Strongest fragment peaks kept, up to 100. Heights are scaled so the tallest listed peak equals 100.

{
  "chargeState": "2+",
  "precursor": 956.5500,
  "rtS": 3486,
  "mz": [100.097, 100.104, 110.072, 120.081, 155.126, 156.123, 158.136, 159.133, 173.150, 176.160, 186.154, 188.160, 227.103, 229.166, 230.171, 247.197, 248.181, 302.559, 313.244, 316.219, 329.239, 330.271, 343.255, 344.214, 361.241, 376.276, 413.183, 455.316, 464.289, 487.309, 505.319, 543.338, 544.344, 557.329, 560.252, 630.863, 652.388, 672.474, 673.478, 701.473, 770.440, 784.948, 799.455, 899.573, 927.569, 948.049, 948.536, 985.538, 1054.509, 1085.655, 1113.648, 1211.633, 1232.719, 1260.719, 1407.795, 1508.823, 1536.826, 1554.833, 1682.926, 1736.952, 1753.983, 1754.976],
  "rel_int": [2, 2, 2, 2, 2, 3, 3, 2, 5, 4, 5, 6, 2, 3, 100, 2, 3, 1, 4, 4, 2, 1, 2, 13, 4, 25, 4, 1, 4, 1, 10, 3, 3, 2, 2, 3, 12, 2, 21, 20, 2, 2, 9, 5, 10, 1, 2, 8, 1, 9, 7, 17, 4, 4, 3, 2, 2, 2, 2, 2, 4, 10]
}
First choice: (+229.16)-NK(+229.16)PEWFFEK(+229.16)
Posterior probability: 99%
Alternative assignments: none close
Mods: a TMT 6/10/11-plex tag on the N-terminus, a TMT 6/10/11-plex tag on K2 and a TMT 6/10/11-plex tag on K9 | Molecular formula: C84[13C]12H141N16[15N]3O21 | Theoretical neutral mass: 1911.0863 Da | Explained intensity: 77% | Source protein: Glutathione S-transferase omega-1 (Gsto1, O09131) | Position in protein: 58-66 | Species: Mus musculus | Observed mass: 1911.085 Da
Assigned peaks:
120.081: imm F
227.103: int(PE)
230.171: intact tag
316.219: a1
344.214: b1
376.276: y1
413.183: int(PEW)
455.316: int(K(+229.16)P)
464.289: b4 2+
487.309: y2-H2O
505.319: y2
557.329: b5 2+
560.252: int(PEWF)
630.863: b6 2+
652.388: y3
673.478: a2
701.473: b2
770.440: int(K(+229.16)PEW)
784.948: y8 2+
799.455: y4
899.573: a4
927.569: b4
985.538: y5
1085.655: a5
1113.648: b5
1211.633: y7
1232.719: a6
1260.719: b6
1407.795: b7
1536.826: b8

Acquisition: Source species: Mus musculus. The sample: material: skeletal muscle. Protein digestion was performed with trypsin. The mass spectrometer was Q Exactive HF.